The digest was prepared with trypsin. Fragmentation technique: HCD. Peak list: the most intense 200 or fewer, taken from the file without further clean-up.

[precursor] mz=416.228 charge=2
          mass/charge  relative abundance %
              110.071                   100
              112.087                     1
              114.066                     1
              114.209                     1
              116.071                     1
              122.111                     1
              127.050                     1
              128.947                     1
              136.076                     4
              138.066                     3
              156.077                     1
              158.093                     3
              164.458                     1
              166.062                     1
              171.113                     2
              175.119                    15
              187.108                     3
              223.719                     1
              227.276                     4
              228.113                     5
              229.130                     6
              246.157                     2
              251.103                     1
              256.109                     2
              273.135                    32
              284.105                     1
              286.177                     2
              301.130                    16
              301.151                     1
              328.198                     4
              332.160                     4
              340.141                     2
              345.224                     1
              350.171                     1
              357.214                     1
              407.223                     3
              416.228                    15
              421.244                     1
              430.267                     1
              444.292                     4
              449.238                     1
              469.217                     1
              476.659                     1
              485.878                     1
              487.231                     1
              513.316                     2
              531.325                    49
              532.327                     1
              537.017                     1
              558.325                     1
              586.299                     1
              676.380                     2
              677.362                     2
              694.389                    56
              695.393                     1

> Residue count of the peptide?
It has 7 residues.

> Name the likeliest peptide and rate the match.
HYSVVAR, probability 99%

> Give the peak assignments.
175.119 y1, 246.157 y2, 345.224 y3, 444.292 y4, 531.325 y5, 694.389 y6, 301.130 b2, 487.231 b4, 586.299 b5, 158.093 y1-NH3, 229.130 y2-NH3, 328.198 y3-NH3, 513.316 y5-H2O, 676.380 y6-H2O, 677.362 y6-NH3, 469.217 b4-H2O, 273.135 a2, 407.223 p-H2O^2, 416.228 p^2, 171.113 VA internal, 187.108 SV internal, 251.103 YS internal, 286.177 SVV internal, 332.160 YSV-H2O internal, 350.171 YSV internal, 357.214 SVVA internal, 449.238 YSVV internal, 110.071 immonium H, 112.087 immonium R-NH3, 136.076 immonium Y, 532.327 y5 M+1, 695.393 y6 M+1

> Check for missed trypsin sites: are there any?
No missed cleavages.

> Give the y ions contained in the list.
y1, y2, y3, y4, y5 and y6.

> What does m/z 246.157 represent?
What appears at m/z 246.157 is y2, namely the last 2 residues (AR), charge 1+.

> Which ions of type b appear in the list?
b2, b4 and b5.